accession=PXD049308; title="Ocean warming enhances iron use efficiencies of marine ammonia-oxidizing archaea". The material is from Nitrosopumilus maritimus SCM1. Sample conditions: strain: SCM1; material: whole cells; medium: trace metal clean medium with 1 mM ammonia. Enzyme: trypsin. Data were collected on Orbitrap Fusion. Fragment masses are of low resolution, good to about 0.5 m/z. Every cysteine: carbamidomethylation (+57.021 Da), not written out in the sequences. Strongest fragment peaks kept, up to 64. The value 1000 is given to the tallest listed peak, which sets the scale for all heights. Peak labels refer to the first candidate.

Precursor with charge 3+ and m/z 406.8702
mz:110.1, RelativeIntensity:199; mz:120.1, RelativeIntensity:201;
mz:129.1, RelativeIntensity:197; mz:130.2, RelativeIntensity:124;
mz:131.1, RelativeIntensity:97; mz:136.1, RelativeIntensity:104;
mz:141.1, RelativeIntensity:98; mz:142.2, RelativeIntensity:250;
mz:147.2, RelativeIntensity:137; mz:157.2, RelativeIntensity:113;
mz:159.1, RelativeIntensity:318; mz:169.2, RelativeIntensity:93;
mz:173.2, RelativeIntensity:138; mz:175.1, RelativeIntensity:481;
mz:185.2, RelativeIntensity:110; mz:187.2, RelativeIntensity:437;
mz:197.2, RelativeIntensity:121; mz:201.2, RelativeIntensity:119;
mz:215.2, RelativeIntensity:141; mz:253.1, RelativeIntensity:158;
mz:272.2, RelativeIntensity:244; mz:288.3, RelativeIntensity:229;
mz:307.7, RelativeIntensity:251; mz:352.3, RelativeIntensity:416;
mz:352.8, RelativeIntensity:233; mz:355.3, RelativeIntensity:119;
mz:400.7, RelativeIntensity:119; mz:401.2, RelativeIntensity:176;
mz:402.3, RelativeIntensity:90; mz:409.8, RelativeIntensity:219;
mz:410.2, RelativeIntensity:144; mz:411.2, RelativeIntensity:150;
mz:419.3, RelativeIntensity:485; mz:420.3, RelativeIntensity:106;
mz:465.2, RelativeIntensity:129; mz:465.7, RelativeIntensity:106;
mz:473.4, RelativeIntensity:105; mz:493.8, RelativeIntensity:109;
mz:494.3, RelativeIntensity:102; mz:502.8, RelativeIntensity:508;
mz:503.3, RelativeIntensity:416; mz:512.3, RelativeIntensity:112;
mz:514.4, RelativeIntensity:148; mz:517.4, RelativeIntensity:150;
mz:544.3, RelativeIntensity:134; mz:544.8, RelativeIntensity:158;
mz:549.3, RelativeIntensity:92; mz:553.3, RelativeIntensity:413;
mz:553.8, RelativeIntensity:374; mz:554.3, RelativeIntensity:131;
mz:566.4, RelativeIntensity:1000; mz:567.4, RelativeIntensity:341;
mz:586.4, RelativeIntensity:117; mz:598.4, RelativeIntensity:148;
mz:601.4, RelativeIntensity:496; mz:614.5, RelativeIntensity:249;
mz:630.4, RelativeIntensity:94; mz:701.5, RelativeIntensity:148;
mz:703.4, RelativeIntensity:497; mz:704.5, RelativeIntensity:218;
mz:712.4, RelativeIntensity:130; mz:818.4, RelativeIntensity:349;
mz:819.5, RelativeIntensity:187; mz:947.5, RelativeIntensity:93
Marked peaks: y1 at 175.1 | y2 at 288.3 | y3 at 419.3 | y4 at 566.4 | y5 at 703.4 | y5^2 at 352.3 | y6 at 818.4 | y6^2 at 409.8 | y7 at 947.5 | y8^2 at 502.8 | y9^2 at 553.3 | b2 at 215.2 | b3 at 272.2 | y1-H2O at 157.2 | y4-NH3 at 549.3 | b2-H2O at 197.2 | a2 at 187.2 | b7^2 or y6-H2O^2 at 400.7 | Imm-H at 110.1 | Imm-F at 120.1 | y3 iso1 at 420.3 | y4 iso1 at 567.4 | y5 iso1 at 704.5 | y6 iso1 at 819.5
Ranking: {"ITGEDHFMLR": "99%"}
Modifications: none
Molecular formula: C53H83N15O16S
Monoisotopic mass: 1217.5863 Da
Precursor error: +2.0 ppm
Cleavages seen: 9 of 9
Protein's organism: Nitrosopumilus maritimus
Order taken from the database: none